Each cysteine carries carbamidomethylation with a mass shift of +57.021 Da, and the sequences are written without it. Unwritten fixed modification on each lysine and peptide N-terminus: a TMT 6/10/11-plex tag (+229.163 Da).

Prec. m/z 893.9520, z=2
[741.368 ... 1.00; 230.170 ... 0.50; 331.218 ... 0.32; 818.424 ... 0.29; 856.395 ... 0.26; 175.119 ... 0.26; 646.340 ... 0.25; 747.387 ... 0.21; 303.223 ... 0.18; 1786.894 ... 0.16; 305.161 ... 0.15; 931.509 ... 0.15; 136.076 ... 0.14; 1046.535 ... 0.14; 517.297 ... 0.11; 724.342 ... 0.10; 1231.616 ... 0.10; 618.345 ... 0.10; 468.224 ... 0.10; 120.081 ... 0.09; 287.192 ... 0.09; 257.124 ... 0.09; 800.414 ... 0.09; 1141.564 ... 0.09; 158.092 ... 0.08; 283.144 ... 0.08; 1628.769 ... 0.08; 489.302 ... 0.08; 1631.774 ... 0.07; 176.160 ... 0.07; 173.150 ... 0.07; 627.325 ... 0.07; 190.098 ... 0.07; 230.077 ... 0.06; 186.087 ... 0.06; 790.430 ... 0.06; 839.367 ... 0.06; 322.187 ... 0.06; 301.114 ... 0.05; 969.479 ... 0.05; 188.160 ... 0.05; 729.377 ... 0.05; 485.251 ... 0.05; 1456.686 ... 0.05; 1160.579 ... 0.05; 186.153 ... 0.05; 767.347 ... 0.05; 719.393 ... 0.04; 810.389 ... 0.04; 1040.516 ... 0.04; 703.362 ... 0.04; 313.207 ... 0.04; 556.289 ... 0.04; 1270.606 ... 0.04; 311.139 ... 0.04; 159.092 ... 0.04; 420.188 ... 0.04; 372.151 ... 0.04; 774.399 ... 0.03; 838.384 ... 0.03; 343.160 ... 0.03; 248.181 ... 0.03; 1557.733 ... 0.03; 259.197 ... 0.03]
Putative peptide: TWETAIN[Deamidated]NAAYFR
Conf.: very strong
Formula: C79[13C]4H120N19[15N]O24
Calculated mass: 1785.8889 Da
Intensity explained: 88%
Measured neutral mass: 1785.889 Da
Stretches of unproven order: none
Assignments:
y1 +R: 175.12
y2 +F: 322.19
y3 +Y: 485.25
y4 +A: 556.29
y5 +A: 627.33
y6 +N: 741.37
y7 +N[Deamidated]: 856.40
y8 +I: 969.48
y9 +A: 1040.52
y10 +T: 1141.56
y11 +E: 1270.61
y12 +W: 1456.69
b1 +T: 331.22
b2 +W: 517.30
b3 +E: 646.34
b4 +T: 747.39
b5 +A: 818.42
b6 +I: 931.51
b7 +N[Deamidated]: 1046.54
b8 +N: 1160.58
b9 +A: 1231.62
y1-NH3: 158.09
y2-NH3: 305.16
y3-NH3: 468.22
y6-NH3: 724.34
y7-NH3: 839.37
y7-NH3 2+: 420.19
b4-H2O: 729.38
b5-H2O: 800.41
a1: 303.22
a2: 489.30
a3: 618.35
a4: 719.39
a5: 790.43
precursor: 1786.89
int NA: 186.09
int N[Deamidated]N: 230.08
int NAA: 257.12
int YF-CO: 283.14
int N[Deamidated]NA: 301.11
int YF: 311.14
int IN[Deamidated]N: 343.16
int N[Deamidated]NAA: 372.15
immonium F: 120.08
immonium Y: 136.08
immonium W: 159.09
cleaved tag: 230.17

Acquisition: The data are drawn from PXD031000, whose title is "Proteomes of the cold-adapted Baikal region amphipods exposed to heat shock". Sample conditions: organism: Eulimnogammarus cyaneus; material: whole body; mixed conditions: heat shock (24.6 °C, 24 h), control 6 °C before and after exposition, pooled reference. Cleaved with trypsin. Instrument for these spectra: Q Exactive. Note that fragments of known charge are reported as if singly charged.